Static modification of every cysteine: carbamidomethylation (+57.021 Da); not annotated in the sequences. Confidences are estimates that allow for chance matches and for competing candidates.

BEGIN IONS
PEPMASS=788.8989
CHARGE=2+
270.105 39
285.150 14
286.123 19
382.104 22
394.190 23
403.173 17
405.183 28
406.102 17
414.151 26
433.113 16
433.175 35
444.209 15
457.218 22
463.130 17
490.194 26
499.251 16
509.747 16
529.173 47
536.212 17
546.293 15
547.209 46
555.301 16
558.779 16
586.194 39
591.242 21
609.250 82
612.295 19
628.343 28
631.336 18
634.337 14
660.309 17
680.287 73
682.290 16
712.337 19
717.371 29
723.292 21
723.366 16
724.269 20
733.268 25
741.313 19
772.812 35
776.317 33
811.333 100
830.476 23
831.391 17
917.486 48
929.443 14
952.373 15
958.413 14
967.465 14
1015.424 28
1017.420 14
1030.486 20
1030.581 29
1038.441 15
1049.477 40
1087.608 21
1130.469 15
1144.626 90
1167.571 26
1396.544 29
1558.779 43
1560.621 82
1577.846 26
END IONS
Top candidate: [Delta:H(2)C(2)]-DAGYGGLSLSIEGPSK
Posterior probability: 0.40
Alternatives: nothing close
Assignments: 717.371 = y7, 830.476 = y8, 917.486 = y9, 1030.581 = y10, 1087.608 = y11, 1144.626 = y12, 270.105 = b3, 433.175 = b4, 490.194 = b5, 547.209 = b6, 660.309 = b7, 499.251 = y5-H2O, 929.443 = b10-H2O

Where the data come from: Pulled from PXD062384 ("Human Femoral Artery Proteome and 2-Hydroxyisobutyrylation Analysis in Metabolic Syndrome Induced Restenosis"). The sample was prepared from Homo sapiens. The sample was digested using trypsin. The instrument used was timsTOF Pro. These are deconvoluted peaks, so an ion of higher charge, the precursor included, can appear at its 1+ m/z.